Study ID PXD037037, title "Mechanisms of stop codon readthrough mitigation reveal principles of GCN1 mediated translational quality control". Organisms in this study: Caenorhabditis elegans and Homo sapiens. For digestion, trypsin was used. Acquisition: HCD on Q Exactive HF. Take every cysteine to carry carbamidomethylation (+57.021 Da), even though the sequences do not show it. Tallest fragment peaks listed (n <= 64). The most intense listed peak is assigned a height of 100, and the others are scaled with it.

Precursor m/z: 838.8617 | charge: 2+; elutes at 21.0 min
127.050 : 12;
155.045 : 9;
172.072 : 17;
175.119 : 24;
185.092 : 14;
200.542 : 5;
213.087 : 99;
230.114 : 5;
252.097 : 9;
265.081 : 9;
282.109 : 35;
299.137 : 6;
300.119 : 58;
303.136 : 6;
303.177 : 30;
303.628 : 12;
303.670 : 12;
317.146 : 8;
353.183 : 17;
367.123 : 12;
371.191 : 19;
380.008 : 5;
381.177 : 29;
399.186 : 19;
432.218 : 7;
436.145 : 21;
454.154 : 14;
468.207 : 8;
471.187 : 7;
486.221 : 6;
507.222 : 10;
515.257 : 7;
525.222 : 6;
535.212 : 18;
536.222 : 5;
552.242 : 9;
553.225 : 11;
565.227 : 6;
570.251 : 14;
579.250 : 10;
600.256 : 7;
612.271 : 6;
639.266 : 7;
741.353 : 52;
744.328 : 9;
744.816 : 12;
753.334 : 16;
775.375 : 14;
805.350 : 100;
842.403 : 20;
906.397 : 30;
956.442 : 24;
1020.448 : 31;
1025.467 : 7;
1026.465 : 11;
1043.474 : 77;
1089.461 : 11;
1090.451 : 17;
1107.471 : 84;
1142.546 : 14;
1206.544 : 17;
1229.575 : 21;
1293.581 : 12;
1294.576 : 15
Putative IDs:
1) GNPDSVSNTPEM(+15.99)EQR, very high, 99%
Formula: C65H105N21O29S; Theoretical neutral mass: 1675.7108 Da; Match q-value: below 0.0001; Protein's organism: Homo sapiens; Neutral mass: 1675.709 Da; Order not shown by the fragments: G1-N2, P3-D4, P10-E11
Ions assigned:
127.050 : 12 [none];
155.045 : 9 [b2-NH3];
172.072 : 17 [b2];
175.119 : 24 [y1];
185.092 : 14 [PD-CO internal];
200.542 : 5 [none];
213.087 : 99 [PD internal];
230.114 : 5 [none];
252.097 : 9 [b3-NH3];
265.081 : 9 [none];
282.109 : 35 [PDS-H2O internal];
299.137 : 6 [none];
300.119 : 58 [PDS internal];
303.136 : 6 [none];
303.177 : 30 [y2];
303.628 : 12 [none];
303.670 : 12 [none];
317.146 : 8 [none];
353.183 : 17 [none];
367.123 : 12 [b4-NH3];
371.191 : 19 [none];
380.008 : 5 [none];
381.177 : 29 [none];
399.186 : 19 [PDSV internal];
432.218 : 7 [y3];
436.145 : 21 [none];
454.154 : 14 [b5-NH3];
468.207 : 8 [none];
471.187 : 7 [b5];
486.221 : 6 [PDSVS internal];
507.222 : 10 [none];
515.257 : 7 [y4-CH4SO];
525.222 : 6 [none];
535.212 : 18 [none];
536.222 : 5 [none];
552.242 : 9 [b6-H2O];
553.225 : 11 [b6-NH3];
565.227 : 6 [none];
570.251 : 14 [b6];
579.250 : 10 [y4];
600.256 : 7 [none];
612.271 : 6 [none];
639.266 : 7 [b7-H2O];
741.353 : 52 [y6-CH4SO];
744.328 : 9 [y13-H2O 2+];
744.816 : 12 [y13-NH3 2+];
753.334 : 16 [y13 2+];
775.375 : 14 [none];
805.350 : 100 [y6];
842.403 : 20 [y7-CH4SO];
906.397 : 30 [y7];
956.442 : 24 [y8-CH4SO];
1020.448 : 31 [y8];
1025.467 : 7 [none];
1026.465 : 11 [none];
1043.474 : 77 [y9-CH4SO];
1089.461 : 11 [y9-H2O];
1090.451 : 17 [y9-NH3];
1107.471 : 84 [y9];
1142.546 : 14 [y10-CH4SO];
1206.544 : 17 [y10];
1229.575 : 21 [y11-CH4SO];
1293.581 : 12 [y11];
1294.576 : 15 [y11 isotope]